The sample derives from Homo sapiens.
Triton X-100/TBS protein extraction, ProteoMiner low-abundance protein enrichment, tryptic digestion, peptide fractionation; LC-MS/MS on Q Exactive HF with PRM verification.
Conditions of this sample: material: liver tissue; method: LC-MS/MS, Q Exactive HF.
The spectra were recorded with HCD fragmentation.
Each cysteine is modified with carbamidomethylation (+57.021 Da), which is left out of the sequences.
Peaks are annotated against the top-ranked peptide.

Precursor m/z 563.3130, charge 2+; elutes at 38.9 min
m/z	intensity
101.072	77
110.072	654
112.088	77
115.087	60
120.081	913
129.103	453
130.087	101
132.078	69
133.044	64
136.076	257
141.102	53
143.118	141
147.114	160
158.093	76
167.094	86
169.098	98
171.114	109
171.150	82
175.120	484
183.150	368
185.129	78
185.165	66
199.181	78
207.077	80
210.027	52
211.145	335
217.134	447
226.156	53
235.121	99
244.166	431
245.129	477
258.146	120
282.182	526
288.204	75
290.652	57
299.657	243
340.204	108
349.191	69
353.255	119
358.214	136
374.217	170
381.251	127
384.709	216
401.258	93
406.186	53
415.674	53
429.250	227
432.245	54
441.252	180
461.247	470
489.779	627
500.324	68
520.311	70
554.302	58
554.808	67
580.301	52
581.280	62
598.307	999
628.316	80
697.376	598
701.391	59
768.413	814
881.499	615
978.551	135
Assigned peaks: 175.120 y1; 374.217 y4; 461.247 y5; 598.307 y6; 299.657 y6^2; 697.376 y7; 349.191 y7^2; 768.413 y8; 384.709 y8^2; 881.499 y9; 441.252 y9^2; 978.551 y10; 489.779 y10^2; 245.129 b2; 358.214 b3; 429.250 b4; 158.093 y1-NH3; 580.301 y6-H2O; 581.280 y6-NH3; 290.652 y6-H2O^2; 432.245 y9-H2O^2; 340.204 b3-H2O; 217.134 a2; 401.258 a4; 554.302 p-H2O^2; 143.118 internal AV-CO; 171.114 internal AV; 183.150 internal PL-CO; 185.129 internal LA; 211.145 internal PL; 282.182 internal PLA; 381.251 internal PLAV; 110.072 immonium H; 112.088 immonium R-NH3; 120.081 immonium F; 554.808 p-H2O^2 isotope
Ranking:
1. FPLAVHSGAAR, 0.99
Formula: C51H80N16O13
Monoisotopic mass: 1124.6091 Da
Mass error: +2.1 ppm
Explained intensity: 78%
Source protein: Peroxisomal trans-2-enoyl-CoA reductase (PECR, Q9BY49)
Protein's organism: Homo sapiens
Neutral mass: 1124.611 Da
Order not shown by the fragments: G8-A10